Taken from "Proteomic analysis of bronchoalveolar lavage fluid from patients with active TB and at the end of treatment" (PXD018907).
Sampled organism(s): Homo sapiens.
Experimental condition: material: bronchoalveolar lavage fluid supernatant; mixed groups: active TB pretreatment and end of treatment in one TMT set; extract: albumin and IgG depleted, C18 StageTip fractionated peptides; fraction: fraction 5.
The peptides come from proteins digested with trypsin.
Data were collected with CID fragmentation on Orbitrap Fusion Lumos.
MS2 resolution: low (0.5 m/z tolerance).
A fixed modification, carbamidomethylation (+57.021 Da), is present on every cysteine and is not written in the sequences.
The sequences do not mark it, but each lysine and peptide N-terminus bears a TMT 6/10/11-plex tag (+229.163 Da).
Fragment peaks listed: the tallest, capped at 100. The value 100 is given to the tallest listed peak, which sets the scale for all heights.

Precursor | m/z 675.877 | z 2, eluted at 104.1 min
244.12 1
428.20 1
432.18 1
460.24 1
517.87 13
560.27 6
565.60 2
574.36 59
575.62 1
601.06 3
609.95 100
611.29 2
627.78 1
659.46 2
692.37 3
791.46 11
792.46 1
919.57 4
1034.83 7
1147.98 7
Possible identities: {"FTTLVQDLAN": "good, 90%"}
Mods: only the fixed ones
Calculated monoisotopic mass: 1349.7394 Da
Intensity explained: 17%
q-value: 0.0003
From protein: Chitotriosidase-1 (CHIT1, Q13231)
Taxon: Homo sapiens
Observed mass: 1349.739 Da
Cleavage: one end was not made by the enzyme
Residues whose order the peaks leave open: F1-L4, L8-N10
Ions assigned: y4 432.18 | y5 560.27 | y6 659.46 | b4 692.37 | b5 791.46 | b6 919.57 | b7 1034.83 | b2-H2O 460.24 | b5 iso1 792.46